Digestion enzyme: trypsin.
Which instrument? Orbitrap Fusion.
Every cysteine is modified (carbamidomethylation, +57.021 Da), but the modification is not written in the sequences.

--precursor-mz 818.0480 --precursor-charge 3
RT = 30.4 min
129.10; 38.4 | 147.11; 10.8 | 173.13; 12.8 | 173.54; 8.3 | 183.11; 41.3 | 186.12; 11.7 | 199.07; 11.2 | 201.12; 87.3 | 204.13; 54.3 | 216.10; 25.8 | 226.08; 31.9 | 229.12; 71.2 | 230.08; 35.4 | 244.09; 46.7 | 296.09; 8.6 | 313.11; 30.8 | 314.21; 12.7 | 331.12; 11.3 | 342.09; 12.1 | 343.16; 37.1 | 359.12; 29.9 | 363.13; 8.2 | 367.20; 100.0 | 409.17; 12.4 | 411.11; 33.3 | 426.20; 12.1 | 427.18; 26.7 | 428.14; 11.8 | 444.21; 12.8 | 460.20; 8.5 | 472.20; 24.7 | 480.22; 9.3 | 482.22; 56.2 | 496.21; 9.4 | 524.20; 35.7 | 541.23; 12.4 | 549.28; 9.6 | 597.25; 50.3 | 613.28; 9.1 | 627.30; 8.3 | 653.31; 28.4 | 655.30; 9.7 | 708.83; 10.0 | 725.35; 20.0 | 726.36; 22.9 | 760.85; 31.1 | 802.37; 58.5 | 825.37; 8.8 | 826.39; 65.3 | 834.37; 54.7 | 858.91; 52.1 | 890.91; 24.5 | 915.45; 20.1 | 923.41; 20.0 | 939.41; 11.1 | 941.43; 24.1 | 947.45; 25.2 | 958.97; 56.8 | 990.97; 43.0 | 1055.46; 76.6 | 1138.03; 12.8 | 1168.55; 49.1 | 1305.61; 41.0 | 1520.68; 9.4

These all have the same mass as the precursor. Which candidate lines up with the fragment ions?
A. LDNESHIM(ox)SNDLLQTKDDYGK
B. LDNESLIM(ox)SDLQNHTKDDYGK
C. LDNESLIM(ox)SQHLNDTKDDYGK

C, peptide LDNESLIM(ox)SQHLNDTKDDYGK.

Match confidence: 99%
Interpreted peaks: y1 147.11 | y2 204.13 | y3 367.20 | y4 482.22 | y5 597.25 | y6 725.35 | y7 826.39 | y8 941.43 | y9 1055.46 | y10 1168.55 | y11 1305.61 | y11 2+ 653.31 | y13 2+ 760.85 | y14 2+ 834.37 | y15 2+ 890.91 | y16 2+ 947.45 | y17 2+ 990.97 | b2 229.12 | b3 343.16 | b4 472.20 | y1-H2O 129.10 | y2-H2O 186.12 | y8-H2O 923.41 | y12-NH3 2+ 708.83 | y14-CH4SO 2+ 802.37 | y14-H2O 2+ 825.37 | y15-CH4SO 2+ 858.91 | y16-CH4SO 2+ 915.45 | y17-CH4SO 2+ 958.97 | b5-H2O 541.23 | b6-NH3 655.30 | a2 201.12 | a4 444.21 | int SQ 216.10 | int NE-H2O 226.08 | int DN 230.08 | int NE 244.09 | int NES-H2O 313.11 | int SLI 314.21 | int NES 331.12 | int DNE 359.12 | int M(ox)SQ 363.13 | int DTKD 460.20 | int HLND 480.22